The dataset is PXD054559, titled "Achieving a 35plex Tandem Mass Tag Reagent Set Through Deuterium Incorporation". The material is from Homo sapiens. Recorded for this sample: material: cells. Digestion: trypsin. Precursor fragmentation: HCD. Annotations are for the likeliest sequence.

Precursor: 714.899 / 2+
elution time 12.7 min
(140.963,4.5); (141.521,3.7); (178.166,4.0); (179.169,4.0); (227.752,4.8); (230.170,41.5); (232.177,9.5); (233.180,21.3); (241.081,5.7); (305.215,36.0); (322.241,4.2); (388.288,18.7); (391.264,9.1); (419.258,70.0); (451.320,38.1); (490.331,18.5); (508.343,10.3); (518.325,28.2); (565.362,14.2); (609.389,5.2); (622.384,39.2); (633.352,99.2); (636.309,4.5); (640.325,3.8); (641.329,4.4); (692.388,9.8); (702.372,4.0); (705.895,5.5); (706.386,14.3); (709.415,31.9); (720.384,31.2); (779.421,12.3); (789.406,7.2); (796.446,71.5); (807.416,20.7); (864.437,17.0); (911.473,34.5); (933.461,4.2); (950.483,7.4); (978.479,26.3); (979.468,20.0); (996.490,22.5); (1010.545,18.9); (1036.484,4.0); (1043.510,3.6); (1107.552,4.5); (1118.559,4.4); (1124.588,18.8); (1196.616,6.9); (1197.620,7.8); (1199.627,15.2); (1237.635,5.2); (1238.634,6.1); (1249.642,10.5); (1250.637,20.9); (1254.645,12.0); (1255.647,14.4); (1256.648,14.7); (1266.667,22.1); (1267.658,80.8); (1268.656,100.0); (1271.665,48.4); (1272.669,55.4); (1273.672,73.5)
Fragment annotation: {"whole tag": 305.22, "a1": 391.26, "b1": 419.26, "y1": 451.32, "a2": 490.33, "b2": 518.33, "y2": 565.36, "y3": 622.38, "b3": 633.35, "y4-NH3": 692.39, "b4-H2O": 702.37, "precursor-H2O²⁺": 705.90, "precursor-NH3²⁺": 706.39, "y4": 709.42, "b4": 720.38, "y5-NH3": 779.42, "b5-H2O": 789.41, "y5": 796.45, "b5": 807.42, "b6": 864.44, "y6": 911.47, "a7": 950.48, "b7": 978.48, "y7": 1010.55}
Best hit: (+304.21)-NVDSSGNK(+304.21) 0.99
Mods: a TMTpro tag on the N-terminus and a TMTpro tag on K8; Molecular formula: C47[13C]14H103N13[15N]4O21; Monoisotopic mass: 1427.7866 Da; Share of listed intensity explained: 48%; Protein: Scaffold attachment factor B1 (SAFB, Q15424); Residues: 47-54; Taxon: Homo sapiens; Observed mass: 1427.783 Da; Order taken from the database: none